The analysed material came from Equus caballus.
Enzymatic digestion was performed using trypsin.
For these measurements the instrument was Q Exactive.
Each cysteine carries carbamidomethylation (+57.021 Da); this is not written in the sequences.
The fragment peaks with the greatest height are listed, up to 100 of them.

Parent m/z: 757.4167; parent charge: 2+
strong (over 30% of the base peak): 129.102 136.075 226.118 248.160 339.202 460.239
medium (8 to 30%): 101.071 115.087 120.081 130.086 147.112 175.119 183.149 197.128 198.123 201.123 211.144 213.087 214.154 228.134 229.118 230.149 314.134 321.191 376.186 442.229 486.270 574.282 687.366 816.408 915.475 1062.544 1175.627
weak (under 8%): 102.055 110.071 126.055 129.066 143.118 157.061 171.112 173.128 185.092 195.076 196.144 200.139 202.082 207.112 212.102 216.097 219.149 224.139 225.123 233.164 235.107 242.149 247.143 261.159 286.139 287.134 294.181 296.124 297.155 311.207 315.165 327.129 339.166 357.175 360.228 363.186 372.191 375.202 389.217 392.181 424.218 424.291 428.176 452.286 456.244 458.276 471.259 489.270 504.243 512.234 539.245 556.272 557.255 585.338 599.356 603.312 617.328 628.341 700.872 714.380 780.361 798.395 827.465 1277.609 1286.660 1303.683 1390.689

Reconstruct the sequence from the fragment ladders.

With m/z 757.4167 and charge 2+, the precursor has a neutral mass of 1512.819 Da.

y series read C-terminus first; origin at water plus a proton (19.018):
y1 147.112: +128.094 = K
y2 248.160: +101.048 = T
y3 363.186: +115.026 = D
y4 460.239: +97.053 = P
y5 574.282: +114.043 = N
y6 687.366: +113.084 = L/I
y7 816.408: +129.042 = E
y8 915.475: +99.067 = V
y9 1062.544: +147.069 = F
y10 1175.627: +113.083 = L/I
y11 1303.683: +128.056 = Q
MH+ exceeds the last y ion by 210.14, corresponding to perhaps L/I + P (order unknown)

b ions read from the N-terminal end; the starting point is a proton (1.007):
b2 211.144: +210.137 = perhaps L/I + P (order unknown)
b3 339.202: +128.058 = Q
b4 452.286: +113.084 = L/I
b5 599.356: +147.070 = F
b7 827.465: +228.109 = perhaps D + L/I, or E + V, or M + P (order unknown)

What the steps support is [gap 210.137]QLFVELNPDTK; they leave the rest open. L = Leu or Ile.

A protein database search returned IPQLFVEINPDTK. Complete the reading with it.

210.137 = IP (calculated 210.137)
The peptide's calculated mass is 1512.819 Da.

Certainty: near certain
Annotated peaks: 101.071 = Imm-Q; 102.055 = Imm-E; 120.081 = Imm-F; 129.102 = y1-H2O; 130.086 = y1-NH3; 147.112 = y1; 183.149 = a2; 185.092 = internal PD-CO; 198.123 = internal PQ-CO; 200.139 = internal IN-CO; 201.123 = internal VE-CO; 211.144 = b2; 212.102 = internal NP; 213.087 = internal PD; 214.154 = internal QL-CO; 219.149 = internal FV-CO; 226.118 = internal PQ; 228.134 = internal IN; 229.118 = internal VE; 230.149 = y2-H2O; 233.164 = internal LF-CO; 242.149 = internal QL; 247.143 = internal FV; 248.160 = y2; 261.159 = internal LF; 296.124 = internal PDT-H2O; 311.207 = a3; 314.134 = internal PDT; 321.191 = b3-H2O; 327.129 = internal NPD; 339.166 = internal EIN-H2O; 339.202 = b3; 357.175 = internal EIN; 360.228 = internal LFV; 363.186 = y3; 376.186 = internal FVE; 389.217 = internal QLF; 424.291 = a4; 428.176 = internal NPDT; 442.229 = y4-H2O; 452.286 = b4; 456.244 = internal VEIN; 460.239 = y4; 486.270 = internal PQLF; 489.270 = internal LFVE; 556.272 = y5-H2O; 557.255 = y5-NH3; 574.282 = y5; 585.338 = internal PQLFV; 599.356 = b5; 687.366 = y6; 700.872 = y12++; 714.380 = internal PQLFVE; 798.395 = y7-H2O; 816.408 = y7; 827.465 = b7; 915.475 = y8; 1062.544 = y9; 1175.627 = y10; 1286.660 = y11-NH3; 1303.683 = y11